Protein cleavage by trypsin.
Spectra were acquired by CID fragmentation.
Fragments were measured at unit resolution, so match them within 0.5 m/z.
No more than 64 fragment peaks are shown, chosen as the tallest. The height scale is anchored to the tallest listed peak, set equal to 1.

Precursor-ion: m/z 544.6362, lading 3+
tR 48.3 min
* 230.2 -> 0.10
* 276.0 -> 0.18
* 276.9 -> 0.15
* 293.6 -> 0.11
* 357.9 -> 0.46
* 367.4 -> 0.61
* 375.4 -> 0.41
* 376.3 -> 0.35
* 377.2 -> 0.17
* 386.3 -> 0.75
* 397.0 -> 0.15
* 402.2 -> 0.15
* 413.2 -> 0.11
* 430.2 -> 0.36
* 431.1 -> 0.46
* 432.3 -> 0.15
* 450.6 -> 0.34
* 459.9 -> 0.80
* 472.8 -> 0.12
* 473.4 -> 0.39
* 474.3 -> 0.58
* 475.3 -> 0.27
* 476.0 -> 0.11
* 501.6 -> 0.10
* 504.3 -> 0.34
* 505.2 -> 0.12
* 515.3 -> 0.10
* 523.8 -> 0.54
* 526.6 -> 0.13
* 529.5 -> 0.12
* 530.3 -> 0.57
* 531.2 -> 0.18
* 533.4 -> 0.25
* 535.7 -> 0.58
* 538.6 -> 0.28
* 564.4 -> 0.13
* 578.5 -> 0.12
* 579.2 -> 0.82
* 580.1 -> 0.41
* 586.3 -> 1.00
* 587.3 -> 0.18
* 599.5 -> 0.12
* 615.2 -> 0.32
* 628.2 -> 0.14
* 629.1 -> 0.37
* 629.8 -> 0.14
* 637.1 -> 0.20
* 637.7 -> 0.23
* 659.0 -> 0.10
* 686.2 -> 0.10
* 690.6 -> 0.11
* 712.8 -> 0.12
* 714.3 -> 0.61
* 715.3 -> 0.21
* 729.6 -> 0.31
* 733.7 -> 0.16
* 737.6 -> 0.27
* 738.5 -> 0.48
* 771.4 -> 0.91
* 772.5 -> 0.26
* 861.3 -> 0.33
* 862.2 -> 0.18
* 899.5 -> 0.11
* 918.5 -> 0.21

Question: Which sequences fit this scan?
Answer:
#1 (tmt)-NLEFQGPLEISR, 99%

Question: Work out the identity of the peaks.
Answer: 357.9 = y6^2+ | 375.4 = y3 | 386.3 = y7^2+ | 450.6 = y8^2+ or b6-H2O^2+ | 459.9 = b6^2+ | 504.3 = y4 | 505.2 = y4 isotope | 523.8 = y9^2+ | 538.6 = precursor-H2O^3+ | 586.3 = b3 | 587.3 = b3 isotope | 686.2 = b10^2+ | 714.3 = y6 | 729.6 = b11^2+ | 771.4 = y7 | 772.5 = y7 isotope | 861.3 = b5 | 862.2 = b5 isotope | 899.5 = y8 | 918.5 = b6

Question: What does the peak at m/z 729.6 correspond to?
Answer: m/z 729.6 represents b11^2+, namely the first 11 residues (NLEFQGPLEIS), charge 2+.

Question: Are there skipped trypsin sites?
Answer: No.

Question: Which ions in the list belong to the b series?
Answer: b3, b5, b6, b10 and b11.

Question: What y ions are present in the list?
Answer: y3, y4, y6, y7, y8 and y9.